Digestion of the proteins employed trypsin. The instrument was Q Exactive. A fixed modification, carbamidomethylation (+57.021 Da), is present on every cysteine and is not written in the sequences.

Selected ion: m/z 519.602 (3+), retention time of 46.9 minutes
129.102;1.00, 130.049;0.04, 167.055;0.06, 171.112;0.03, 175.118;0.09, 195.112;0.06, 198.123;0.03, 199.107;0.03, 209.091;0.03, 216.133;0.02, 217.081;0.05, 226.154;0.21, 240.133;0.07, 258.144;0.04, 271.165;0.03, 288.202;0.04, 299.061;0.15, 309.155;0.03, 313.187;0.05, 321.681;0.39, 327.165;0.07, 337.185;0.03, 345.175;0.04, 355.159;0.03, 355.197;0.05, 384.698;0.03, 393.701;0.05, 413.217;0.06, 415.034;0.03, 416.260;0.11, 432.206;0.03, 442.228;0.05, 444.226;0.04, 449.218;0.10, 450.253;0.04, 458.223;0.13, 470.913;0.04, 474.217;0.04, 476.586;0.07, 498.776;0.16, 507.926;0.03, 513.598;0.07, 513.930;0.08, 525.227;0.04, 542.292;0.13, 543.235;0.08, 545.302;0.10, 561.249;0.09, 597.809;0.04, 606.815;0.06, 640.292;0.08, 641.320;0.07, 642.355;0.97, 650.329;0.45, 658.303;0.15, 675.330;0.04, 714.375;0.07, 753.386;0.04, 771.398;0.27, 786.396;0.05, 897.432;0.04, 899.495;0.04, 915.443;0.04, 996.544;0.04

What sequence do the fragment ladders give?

For precursor m/z 519.602 and charge 3+: neutral mass 1555.784 Da.

Start at 19.018 (water plus a proton) and follow the y series from the C-terminus:
y1 175.118: +156.100 = R
y2 288.202: +113.084 = L/I
y3 416.260: +128.058 = Q
y4 545.302: +129.042 = E
y5 642.355: +97.053 = P
y6 771.398: +129.043 = E
y7 899.495: +128.097 = K
y8 996.544: +97.049 = P
How far from the last y ion to MH+? 560.25 = residues left unassigned

b series read N-terminus first; origin at a proton (1.007):
b1 130.049: +129.042 = tentatively E
b2 258.144: +128.095 = K
b3 345.175: +87.031 = S
b4 474.217: +129.042 = E
b5 561.249: +87.032 = S
b6 658.303: +97.054 = P
b7 786.396: +128.093 = K
b8 915.443: +129.047 = E

These singly charged ions give only part of the sequence: <gap 129.042>KSESPKEPEQLR. L = Leu or Ile.

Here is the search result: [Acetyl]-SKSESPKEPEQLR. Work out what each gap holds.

- [Acetyl]-S: calculated 129.043, observed 129.042
Total: 1555.784 Da calculated, 1555.784 Da from the precursor.

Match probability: 0.99
Assignments: b1 at 130.049, y1 at 175.118, int KS-H2O at 198.123, int KS at 216.133, int SE at 217.081, int PK at 226.154, b2-H2O at 240.133, b2 at 258.144, y2 at 288.202, int SPK at 313.187, y5²⁺ at 321.681, b3-H2O at 327.165, int PKE-H2O at 337.185, b3 at 345.175, int PEQ at 355.159, int PKE at 355.197, b7-H2O²⁺ at 384.698, b7²⁺ at 393.701, y3 at 416.260, int KSES at 432.206, int ESPK at 442.228, b8-H2O²⁺ at 449.218, y7²⁺ at 450.253, b8²⁺ at 458.223, b4 at 474.217, y12³⁺ at 476.586, y8²⁺ at 498.776, parent-H2O³⁺ at 513.598, parent-NH3³⁺ at 513.930, y9²⁺ at 542.292, b5-H2O at 543.235, y4 at 545.302, b5 at 561.249, y10-H2O²⁺ at 597.809, y10²⁺ at 606.815, b6-H2O at 640.292, y11-H2O²⁺ at 641.320, y5 at 642.355, y11²⁺ at 650.329, b6 at 658.303, y12²⁺ at 714.375, y6-H2O at 753.386, y6 at 771.398, b7 at 786.396, b8-H2O at 897.432, y7 at 899.495, b8 at 915.443, y8 at 996.544